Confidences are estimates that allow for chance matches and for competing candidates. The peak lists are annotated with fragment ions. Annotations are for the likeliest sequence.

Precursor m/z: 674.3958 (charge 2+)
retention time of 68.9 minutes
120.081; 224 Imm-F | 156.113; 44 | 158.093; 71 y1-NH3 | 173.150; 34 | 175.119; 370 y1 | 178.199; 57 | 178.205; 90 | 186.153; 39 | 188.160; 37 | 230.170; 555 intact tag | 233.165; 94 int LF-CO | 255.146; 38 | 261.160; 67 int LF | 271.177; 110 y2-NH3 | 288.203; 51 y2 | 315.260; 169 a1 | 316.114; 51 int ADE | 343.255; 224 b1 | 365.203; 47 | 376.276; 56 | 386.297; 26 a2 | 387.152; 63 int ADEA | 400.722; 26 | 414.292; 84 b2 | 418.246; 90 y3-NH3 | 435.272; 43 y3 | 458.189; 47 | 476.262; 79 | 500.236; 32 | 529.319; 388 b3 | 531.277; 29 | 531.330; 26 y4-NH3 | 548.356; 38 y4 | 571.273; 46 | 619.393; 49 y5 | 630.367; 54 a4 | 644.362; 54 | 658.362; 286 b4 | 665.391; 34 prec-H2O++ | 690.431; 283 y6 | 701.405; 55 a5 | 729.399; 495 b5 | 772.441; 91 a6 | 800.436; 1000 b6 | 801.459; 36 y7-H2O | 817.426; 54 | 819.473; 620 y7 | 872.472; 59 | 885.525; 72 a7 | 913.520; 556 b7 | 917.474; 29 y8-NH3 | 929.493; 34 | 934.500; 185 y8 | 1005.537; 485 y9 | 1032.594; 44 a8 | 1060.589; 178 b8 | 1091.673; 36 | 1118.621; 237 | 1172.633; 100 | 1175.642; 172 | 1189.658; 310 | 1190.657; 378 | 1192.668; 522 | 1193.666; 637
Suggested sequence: [TMT6plex]-LADEAALFLR, 99%
Mass error: +0.7 ppm | Matched intensity: 69% | Backbone bonds with an ion: 9 of 9 | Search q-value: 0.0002 | Protein: Steryl-sulfatase (Sts, P50427) | Species: Mus musculus | Order taken from the database: none

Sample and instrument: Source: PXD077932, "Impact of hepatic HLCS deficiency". Taxonomy: Mus musculus. Experimental condition: run type: fraction series; material: liver; genotype: Hlcs floxed; time: 24 h fasted; tmt mix: eGFP-injected control and iCre-injected Hlcs liver knockout; fraction: 4. Proteins were cut into peptides with trypsin. Fragmentation was carried out by HCD, with Orbitrap Fusion Lumos as the instrument.